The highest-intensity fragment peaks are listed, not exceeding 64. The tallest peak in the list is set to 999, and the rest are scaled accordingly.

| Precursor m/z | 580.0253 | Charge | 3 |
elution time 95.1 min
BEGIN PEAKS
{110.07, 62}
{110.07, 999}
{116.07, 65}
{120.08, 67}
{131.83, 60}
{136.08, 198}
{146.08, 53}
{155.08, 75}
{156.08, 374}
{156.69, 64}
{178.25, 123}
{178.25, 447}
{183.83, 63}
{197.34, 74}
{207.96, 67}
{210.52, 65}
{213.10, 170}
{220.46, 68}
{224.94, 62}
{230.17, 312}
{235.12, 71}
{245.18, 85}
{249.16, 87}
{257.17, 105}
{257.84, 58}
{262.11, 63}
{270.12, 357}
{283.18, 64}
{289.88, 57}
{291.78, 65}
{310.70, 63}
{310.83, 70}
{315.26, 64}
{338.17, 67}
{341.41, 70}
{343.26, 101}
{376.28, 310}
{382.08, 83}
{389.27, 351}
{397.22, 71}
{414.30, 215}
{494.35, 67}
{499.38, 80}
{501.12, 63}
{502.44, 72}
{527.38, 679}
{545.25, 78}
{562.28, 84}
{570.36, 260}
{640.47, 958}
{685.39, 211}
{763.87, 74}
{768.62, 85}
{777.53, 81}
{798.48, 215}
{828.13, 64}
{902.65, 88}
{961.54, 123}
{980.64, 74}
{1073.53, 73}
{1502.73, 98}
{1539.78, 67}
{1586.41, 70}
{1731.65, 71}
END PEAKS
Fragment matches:
m/z 376.28: y1 +K(+229.16)
m/z 257.17: y2++ +H
m/z 570.36: y3 +G
m/z 685.39: y4 +D
m/z 798.48: y5 +L
m/z 961.54: y6 +Y
m/z 343.26: b1 +(+229.16)-I
m/z 414.30: b2 +A
m/z 527.38: b3 +L
m/z 640.47: b4 +L
m/z 777.53: b5 +H
m/z 389.27: b5++
m/z 315.26: a1
m/z 499.38: a3
m/z 110.07: Imm-H
m/z 136.08: Imm-Y
m/z 230.17: cleaved tag
Best match: (+229.16)-IALLHYLDGHK(+229.16) (prob. 99%)
PTMs: a TMT 6/10/11-plex tag on the N-terminus and a TMT 6/10/11-plex tag on K11
Formula: C76[13C]8H134N18[15N]2O19
Theoretical neutral mass: 1737.0343 Da
Intensity explained: 54%
Bonds covered: 10 of 10
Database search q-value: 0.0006
Organism: Desulfitobacterium hafniense

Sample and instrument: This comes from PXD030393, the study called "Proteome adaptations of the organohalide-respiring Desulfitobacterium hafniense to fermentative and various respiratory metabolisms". The sample was taken from Desulfitobacterium hafniense DCB-2. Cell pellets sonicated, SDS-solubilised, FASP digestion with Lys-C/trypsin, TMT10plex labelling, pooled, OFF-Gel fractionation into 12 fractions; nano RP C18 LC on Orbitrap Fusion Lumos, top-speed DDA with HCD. Proteins were subjected to digestion with trypsin. Recorded with HCD fragmentation (instrument: Orbitrap Fusion Lumos).